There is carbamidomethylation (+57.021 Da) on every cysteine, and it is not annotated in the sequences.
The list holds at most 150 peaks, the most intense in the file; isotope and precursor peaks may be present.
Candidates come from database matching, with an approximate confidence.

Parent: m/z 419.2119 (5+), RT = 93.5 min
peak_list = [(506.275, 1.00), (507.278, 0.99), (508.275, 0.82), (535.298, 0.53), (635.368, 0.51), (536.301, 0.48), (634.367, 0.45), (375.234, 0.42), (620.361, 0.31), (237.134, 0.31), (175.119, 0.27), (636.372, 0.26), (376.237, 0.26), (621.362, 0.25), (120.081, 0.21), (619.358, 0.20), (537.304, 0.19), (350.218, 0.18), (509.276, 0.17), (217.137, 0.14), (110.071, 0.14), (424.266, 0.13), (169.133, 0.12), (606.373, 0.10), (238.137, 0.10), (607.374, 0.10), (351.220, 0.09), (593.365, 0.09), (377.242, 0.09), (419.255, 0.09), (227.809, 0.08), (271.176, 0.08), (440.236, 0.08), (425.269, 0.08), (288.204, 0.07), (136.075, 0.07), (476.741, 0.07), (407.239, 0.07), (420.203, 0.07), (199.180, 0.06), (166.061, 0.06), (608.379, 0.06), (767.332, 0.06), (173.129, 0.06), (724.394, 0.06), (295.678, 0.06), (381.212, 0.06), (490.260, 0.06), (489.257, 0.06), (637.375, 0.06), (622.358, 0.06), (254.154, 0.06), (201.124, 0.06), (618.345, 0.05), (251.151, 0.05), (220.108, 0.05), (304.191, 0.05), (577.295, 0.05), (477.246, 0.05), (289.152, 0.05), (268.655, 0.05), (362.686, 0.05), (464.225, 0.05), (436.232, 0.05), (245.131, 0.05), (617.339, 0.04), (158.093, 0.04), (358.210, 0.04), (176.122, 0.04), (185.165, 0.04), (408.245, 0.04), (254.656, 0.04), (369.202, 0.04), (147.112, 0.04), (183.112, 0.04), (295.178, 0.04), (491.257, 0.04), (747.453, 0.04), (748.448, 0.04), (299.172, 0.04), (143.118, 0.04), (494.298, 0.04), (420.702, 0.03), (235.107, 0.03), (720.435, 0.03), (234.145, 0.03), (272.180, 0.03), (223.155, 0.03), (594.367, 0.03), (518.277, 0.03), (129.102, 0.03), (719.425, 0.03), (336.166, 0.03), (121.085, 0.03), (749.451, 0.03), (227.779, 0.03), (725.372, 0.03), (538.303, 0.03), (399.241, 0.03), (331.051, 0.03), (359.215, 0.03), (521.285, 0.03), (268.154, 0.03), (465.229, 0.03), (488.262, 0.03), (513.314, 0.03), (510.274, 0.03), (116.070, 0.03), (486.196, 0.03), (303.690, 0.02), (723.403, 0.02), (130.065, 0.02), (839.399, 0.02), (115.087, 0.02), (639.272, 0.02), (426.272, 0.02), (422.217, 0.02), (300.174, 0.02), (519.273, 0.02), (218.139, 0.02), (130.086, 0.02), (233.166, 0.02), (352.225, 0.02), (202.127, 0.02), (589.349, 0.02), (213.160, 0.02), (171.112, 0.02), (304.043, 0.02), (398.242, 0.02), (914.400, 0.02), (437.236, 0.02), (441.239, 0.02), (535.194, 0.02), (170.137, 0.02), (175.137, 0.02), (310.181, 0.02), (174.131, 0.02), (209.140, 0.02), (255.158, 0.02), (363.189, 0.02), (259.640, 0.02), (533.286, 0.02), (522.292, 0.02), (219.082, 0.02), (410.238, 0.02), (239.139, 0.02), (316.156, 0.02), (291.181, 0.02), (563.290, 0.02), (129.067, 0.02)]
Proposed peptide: AVSHEDQFLLLDFHAHGR
Match probability: 0.90
PTMs: none | Molecular formula: C94H138N28O27 | Precursor error: -2.6 ppm | Protein match: Disintegrin and metalloproteinase domain-containing protein 10 (Adam10, O35598) | Measured neutral mass: 2091.023 Da
Fragment ions: y1 175.119, imm F 120.081, imm H 110.071, y4 440.236, y8^2 476.741, b7 767.332, y5 577.295, y8^2 isotope 477.246, y5^2 289.152, y6^2 362.686, y1-17 158.093, y1 isotope 176.122, y3 369.202, a2 143.118, imm F isotope 121.085, y7 839.399, b6 639.272, b2 171.112, b8 914.400, y4 isotope 441.239, y6^2 isotope 363.189, y9^2 533.286
Looks chimeric with: VHIGQVIMSIR, 3+, precursor 418.24. Ions: b2 237.134, y2 288.204, b3 350.218, y3 375.234, b4 407.239, y4 506.275, b5 535.298, y5 619.358, b6 634.367, b7 747.453

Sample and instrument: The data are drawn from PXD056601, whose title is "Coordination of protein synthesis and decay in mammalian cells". Sample origin: Mus musculus. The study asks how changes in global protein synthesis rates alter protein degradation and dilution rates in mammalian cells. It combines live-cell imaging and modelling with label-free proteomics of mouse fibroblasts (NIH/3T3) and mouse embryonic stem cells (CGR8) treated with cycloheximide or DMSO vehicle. Proteins were subjected to digestion with trypsin. These are HCD spectra acquired on Orbitrap Exploris 480.